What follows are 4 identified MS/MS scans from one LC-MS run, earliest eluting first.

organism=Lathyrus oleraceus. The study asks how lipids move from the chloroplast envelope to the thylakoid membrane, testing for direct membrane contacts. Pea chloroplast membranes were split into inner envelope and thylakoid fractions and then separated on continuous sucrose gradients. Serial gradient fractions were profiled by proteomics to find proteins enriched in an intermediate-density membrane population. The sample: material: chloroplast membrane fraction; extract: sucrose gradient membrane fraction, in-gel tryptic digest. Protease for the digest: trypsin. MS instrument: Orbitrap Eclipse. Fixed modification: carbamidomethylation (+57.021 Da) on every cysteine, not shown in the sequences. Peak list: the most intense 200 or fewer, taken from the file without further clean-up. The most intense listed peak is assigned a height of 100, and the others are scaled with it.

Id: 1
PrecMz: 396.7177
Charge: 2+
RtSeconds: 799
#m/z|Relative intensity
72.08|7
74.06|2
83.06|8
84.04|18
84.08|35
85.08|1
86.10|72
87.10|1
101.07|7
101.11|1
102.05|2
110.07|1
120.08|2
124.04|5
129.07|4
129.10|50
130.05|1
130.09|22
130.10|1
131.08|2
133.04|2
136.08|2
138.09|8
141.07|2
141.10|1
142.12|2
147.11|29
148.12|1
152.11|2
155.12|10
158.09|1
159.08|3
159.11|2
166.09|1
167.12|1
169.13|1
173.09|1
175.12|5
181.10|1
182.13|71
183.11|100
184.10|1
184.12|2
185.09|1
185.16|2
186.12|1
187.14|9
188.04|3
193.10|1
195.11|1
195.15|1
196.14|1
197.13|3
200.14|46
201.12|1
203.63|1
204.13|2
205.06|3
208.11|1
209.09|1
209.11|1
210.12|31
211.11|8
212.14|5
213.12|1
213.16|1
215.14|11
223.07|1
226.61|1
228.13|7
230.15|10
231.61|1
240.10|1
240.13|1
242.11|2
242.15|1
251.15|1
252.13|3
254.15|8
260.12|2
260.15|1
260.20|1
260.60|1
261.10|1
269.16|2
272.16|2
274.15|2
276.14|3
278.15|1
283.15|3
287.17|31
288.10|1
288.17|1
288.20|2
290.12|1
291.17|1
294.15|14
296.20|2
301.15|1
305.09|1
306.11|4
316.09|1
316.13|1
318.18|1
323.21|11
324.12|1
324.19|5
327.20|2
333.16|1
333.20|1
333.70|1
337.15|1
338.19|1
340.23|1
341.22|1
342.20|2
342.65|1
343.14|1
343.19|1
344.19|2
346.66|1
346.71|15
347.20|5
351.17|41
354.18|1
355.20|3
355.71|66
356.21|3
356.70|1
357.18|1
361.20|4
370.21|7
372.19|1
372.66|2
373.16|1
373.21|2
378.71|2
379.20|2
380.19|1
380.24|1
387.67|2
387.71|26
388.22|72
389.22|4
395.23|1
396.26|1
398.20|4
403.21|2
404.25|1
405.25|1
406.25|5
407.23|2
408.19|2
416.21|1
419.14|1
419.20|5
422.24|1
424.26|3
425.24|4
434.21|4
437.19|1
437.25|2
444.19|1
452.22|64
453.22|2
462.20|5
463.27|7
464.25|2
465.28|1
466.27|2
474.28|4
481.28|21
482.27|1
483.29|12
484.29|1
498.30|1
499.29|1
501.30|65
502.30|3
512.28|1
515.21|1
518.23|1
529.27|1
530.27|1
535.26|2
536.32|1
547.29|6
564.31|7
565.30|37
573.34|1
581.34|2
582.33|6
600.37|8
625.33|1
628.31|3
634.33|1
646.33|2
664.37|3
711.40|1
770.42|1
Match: QVLTGM[+15.9949]K (confidence 0.99)
Elemental formula: C33H61N9O11S; Calculated mass: 791.4211 Da; Protein's organism: Pisum sativum
Marked peaks: 86.10 L/I immonium, 388.22 y4-CH4SO, 501.30 y5-CH4SO, 452.22 y4, 129.10 y1-H2O, 200.14 a2, 351.17 y3, 565.30 y5, 84.08 K-NH3 immonium, 287.17 y3-CH4SO, 210.12 b2-H2O, 147.11 y1, 387.71 p-H2O²⁺, 130.09 y1-NH3, 481.28 b5-H2O, 84.04 Q-NH3 immonium, 294.15 y2, 323.21 b3-H2O, 230.15 y2-CH4SO, 600.37 y6-CH4SO, 211.11 b2-NH3, 72.08 V immonium, 101.07 a1, 228.13 b2, 547.29 y5-H2O, 582.33 b6-CH4SO, 324.19 b3-NH3, 419.20 int(LTGM[+15.9949]), 306.11 int(TGM[+15.9949]), 434.21 y4-H2O, 425.24 b4-NH3, 424.26 b4-H2O, 283.15 y5²⁺, 664.37 y6, 628.31 b6-H2O, 276.14 y2-H2O, 274.15 y5-H2O²⁺, 74.06 T immonium, 646.33 b6, 453.22 y4 M+1, 341.22 b3, 101.11 K immonium, 130.10 y1-H2O M+1, 226.61 y4²⁺, 499.29 b5, 333.16 y3-H2O, 85.08 K-NH3 immonium M+1, 288.10 int(TGM[+15.9949]-H2O), 251.15 y5-CH4SO²⁺, 87.10 L/I immonium M+1, 148.12 y1 M+1, 288.17 y3-CH4SO M+1

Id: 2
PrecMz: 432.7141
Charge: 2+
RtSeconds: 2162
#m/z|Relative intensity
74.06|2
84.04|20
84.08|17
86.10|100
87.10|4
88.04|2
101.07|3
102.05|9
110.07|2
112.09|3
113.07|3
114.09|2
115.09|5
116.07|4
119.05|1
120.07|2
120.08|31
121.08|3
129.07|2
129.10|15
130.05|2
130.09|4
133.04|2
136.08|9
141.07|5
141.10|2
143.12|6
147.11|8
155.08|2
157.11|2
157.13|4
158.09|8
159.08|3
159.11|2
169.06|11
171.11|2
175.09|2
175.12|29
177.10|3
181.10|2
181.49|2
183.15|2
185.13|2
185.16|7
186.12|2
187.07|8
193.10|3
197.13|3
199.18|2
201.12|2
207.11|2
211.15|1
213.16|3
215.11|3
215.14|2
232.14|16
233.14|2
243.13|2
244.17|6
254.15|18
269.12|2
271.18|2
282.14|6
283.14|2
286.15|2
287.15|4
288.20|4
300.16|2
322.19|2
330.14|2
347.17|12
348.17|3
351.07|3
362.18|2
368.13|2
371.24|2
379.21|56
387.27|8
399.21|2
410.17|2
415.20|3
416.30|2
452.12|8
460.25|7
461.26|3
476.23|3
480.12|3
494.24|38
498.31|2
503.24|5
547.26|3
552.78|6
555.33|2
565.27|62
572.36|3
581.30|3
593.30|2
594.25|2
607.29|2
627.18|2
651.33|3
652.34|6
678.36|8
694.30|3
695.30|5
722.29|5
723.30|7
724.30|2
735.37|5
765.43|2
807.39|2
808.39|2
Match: EGIADGFR (confidence 0.99)
Elemental formula: C37H57N11O13; Calculated mass: 863.4137 Da; Protein's organism: Pisum sativum
Marked peaks: 86.10 L/I immonium, 565.27 y5, 379.21 y3, 494.24 y4, 120.08 F immonium, 175.12 y1, 84.04 E-H2O immonium, 169.06 b2-H2O, 102.05 a1, 678.36 y6, 187.07 b2, 158.09 y1-NH3, 282.14 b3-H2O, 143.12 int(GI-CO), 735.37 y7, 87.10 L/I immonium M+1, 157.13 int(IA-CO), 121.08 F immonium M+1, 159.08 a2, 547.26 y5-H2O, 112.09 R-NH3 immonium, 476.23 y4-H2O, 185.13 int(IA), 171.11 int(GI), 283.14 y5²⁺, 157.11 y1-H2O, 88.04 D immonium, 322.19 y2, 362.18 y3-NH3, 300.16 b3

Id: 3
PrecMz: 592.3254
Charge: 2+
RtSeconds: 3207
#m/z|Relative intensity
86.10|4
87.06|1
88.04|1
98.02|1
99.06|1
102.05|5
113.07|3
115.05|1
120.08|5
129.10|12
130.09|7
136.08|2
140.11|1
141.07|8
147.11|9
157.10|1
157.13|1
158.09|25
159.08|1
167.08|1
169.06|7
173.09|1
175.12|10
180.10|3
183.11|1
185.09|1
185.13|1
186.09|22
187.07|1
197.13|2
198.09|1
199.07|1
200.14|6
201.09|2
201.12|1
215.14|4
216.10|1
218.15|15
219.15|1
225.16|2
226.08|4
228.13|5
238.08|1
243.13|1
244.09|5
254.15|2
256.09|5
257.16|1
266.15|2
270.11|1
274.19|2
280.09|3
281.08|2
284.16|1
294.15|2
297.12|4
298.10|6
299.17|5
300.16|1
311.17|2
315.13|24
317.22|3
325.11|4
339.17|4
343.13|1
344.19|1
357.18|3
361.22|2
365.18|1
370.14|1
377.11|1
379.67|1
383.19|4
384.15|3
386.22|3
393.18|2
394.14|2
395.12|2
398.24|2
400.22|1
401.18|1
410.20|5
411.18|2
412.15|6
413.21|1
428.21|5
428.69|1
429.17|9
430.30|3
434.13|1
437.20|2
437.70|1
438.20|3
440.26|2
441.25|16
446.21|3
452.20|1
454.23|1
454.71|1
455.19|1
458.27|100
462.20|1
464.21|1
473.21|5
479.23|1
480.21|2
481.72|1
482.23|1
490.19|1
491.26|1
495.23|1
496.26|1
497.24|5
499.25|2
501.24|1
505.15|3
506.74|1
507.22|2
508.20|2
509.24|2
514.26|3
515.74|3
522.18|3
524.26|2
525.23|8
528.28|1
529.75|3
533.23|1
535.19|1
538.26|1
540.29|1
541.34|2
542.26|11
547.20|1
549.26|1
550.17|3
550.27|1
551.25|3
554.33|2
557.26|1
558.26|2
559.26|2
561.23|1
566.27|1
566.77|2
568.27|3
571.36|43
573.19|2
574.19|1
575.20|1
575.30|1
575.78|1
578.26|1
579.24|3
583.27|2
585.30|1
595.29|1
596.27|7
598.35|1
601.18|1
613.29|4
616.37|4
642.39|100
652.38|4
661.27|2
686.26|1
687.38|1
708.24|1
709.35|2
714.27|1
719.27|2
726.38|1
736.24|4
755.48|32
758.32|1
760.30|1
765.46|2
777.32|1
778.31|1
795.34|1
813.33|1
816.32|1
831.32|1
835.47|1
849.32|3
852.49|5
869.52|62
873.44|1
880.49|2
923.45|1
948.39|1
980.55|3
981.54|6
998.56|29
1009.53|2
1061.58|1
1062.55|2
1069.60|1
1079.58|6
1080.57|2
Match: NAENLAIPSVR (confidence 0.99)
Elemental formula: C50H86N16O17; Calculated mass: 1182.6357 Da; Protein's organism: Pisum sativum
Marked peaks: 642.39 y6, 458.27 y4, 869.52 y8, 571.36 y5, 755.48 y7, 998.56 y9, 158.09 a2, 315.13 b3, 186.09 b2, 441.25 y4-NH3, 542.26 b5, 175.12 y1, 429.17 b4, 525.23 b5-NH3, 596.27 b6-NH3, 169.06 b2-NH3, 298.10 b3-NH3, 981.54 y9-NH3, 412.15 b4-NH3, 200.14 int(NL-CO), 228.13 int(NL), 244.09 int(EN), 852.49 y8-NH3, 102.05 E immonium, 299.17 int(NLA), 428.21 int(AENL), 613.29 b6, 86.10 L/I immonium, 226.08 int(EN-H2O), 339.17 int(ENL-H2O), 297.12 b3-H2O, 980.55 y9-H2O, 357.18 int(ENL), 514.26 a5, 1009.53 b10, 266.15 int(PSV-H2O), 361.22 y3, 440.26 y4-H2O, 201.09 int(AE), 274.19 y2, 554.33 y5-NH3, 709.35 b7-NH3, 87.06 a1, 595.29 b6-H2O, 173.09 int(AE-CO), 185.09 int(PS), 726.38 b7, 157.10 int(PS-CO), 1069.60 y10, 257.16 y2-NH3, 284.16 int(PSV), 216.10 int(EN-CO), 585.30 a6, 344.19 y3-NH3, 401.18 a4, 167.08 int(PS-H2O), 157.13 int(LA-CO), 185.13 int(LA)

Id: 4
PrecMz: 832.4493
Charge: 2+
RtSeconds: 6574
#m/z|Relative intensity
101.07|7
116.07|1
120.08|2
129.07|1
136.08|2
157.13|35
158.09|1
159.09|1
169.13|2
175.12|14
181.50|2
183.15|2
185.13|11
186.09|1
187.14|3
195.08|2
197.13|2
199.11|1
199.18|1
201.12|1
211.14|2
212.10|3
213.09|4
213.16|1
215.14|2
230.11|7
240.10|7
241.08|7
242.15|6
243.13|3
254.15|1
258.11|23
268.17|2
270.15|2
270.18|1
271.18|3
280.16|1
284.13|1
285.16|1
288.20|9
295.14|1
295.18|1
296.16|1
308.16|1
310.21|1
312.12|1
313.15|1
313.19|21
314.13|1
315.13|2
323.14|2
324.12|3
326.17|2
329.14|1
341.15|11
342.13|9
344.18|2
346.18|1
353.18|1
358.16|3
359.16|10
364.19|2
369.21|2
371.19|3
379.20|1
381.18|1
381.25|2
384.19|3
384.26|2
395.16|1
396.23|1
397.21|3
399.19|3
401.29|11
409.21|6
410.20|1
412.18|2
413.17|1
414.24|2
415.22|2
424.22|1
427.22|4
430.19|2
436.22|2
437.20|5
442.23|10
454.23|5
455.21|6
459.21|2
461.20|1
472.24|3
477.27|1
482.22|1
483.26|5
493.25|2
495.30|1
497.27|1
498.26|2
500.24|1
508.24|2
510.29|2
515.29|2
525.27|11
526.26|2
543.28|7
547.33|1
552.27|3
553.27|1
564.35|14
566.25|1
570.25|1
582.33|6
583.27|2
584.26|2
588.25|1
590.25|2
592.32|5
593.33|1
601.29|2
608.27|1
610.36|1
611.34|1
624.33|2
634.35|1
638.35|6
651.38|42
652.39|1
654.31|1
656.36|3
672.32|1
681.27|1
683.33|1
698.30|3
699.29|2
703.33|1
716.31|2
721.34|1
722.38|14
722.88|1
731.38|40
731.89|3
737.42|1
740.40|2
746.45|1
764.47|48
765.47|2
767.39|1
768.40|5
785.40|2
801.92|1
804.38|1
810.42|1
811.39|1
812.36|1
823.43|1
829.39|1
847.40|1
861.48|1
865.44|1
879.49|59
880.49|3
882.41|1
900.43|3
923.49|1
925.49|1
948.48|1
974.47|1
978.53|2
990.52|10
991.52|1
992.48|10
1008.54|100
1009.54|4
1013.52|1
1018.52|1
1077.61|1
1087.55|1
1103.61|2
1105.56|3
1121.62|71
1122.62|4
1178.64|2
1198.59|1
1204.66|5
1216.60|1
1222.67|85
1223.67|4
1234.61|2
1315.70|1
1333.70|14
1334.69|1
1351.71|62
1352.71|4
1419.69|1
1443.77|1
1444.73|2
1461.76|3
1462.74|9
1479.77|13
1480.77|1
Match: AIQETLEDISYLLR (confidence 0.99)
Elemental formula: C74H122N18O25; Calculated mass: 1662.8829 Da; Protein's organism: Pisum sativum
Marked peaks: 1008.54 y8, 1222.67 y10, 1121.62 y9, 1351.71 y11, 879.49 y7, 764.47 y6, 651.38 y5, 731.38 y12-H2O²⁺, 157.13 a2, 258.11 int(QE), 313.19 b3, 1333.70 y11-H2O, 564.35 y4, 175.12 y1, 1479.77 y12, 185.13 b2, 341.15 int(QET-H2O), 525.27 b5-H2O, 401.29 y3, 442.23 b4, 359.16 int(QET), 990.52 y8-H2O, 1462.74 y12-NH3, 288.20 y2, 101.07 Q immonium, 240.10 int(QE-H2O), 543.28 b5, 230.11 int(QE-CO), 638.35 b6-H2O, 242.15 int(IQ), 1204.66 y10-H2O, 1223.67 y10 M+1, 1352.71 y11 M+1, 1009.54 y8 M+1, 1122.62 y9 M+1, 731.89 y12-H2O²⁺ M+1, 900.43 b8, 1461.76 y12-H2O, 187.14 int(TL-CO), 271.18 y2-NH3, 371.19 int(IQE), 880.49 y7 M+1, 243.13 int(LE), 656.36 b6, 358.16 int(LED), 472.24 int(IQET), 215.14 int(TL), 326.17 int(ETL-H2O), 136.08 Y immonium, 384.26 y3-NH3, 526.26 b5-NH3, 414.24 a4, 344.18 int(ETL), 1103.61 y9-H2O, 459.21 int(TLED), 515.29 a5, 785.40 b7, 197.13 int(TL-H2O), 765.47 y6 M+1, 364.19 int(ISY), 861.48 y7-H2O, 882.41 b8-H2O, 353.18 int(IQE-H2O), 477.27 int(ISYL), 295.18 b3-H2O, 547.33 y4-NH3, 767.39 b7-H2O, 424.22 b4-H2O, 991.52 y8-H2O M+1, 634.35 y5-NH3, 652.39 y5 M+1, 158.09 y1-NH3, 296.16 b3-NH3, 746.45 y6-H2O, 1480.77 y12 M+1, 201.12 int(IS), 346.18 int(ISY-H2O), 1013.52 b9